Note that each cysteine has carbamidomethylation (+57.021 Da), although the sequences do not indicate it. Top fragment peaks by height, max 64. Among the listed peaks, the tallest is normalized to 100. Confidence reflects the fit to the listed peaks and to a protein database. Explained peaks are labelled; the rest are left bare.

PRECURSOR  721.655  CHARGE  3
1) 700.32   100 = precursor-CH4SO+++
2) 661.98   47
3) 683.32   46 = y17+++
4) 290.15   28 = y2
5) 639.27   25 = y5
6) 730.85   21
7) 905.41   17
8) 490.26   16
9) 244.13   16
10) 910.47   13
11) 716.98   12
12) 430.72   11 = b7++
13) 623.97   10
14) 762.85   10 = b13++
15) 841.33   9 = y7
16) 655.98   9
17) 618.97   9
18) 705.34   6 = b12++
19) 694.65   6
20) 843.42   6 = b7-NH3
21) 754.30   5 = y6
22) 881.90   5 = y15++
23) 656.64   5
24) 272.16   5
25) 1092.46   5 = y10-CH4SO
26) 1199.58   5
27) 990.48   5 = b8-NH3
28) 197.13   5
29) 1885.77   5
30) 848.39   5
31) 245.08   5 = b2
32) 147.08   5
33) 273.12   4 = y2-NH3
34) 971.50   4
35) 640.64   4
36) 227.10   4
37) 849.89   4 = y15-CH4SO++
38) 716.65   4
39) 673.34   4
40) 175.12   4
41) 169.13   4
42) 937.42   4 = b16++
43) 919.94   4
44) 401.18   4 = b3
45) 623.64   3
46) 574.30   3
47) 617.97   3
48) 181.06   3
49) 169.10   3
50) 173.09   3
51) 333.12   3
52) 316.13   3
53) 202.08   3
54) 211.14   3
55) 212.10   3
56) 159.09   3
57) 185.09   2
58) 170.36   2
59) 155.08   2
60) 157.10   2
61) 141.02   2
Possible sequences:
* DERFGVRFPAM[+15.9949]SDAYDRD: high
PTMs: oxidation on M11
Chemical formula: C92H135N27O32S
Share of listed intensity explained: 50%
Cleavages seen: 8 of 17

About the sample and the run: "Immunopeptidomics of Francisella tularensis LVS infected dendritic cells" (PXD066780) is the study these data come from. Note that the peptides were measured with no protease digestion. Acquisition instrument: Q Exactive.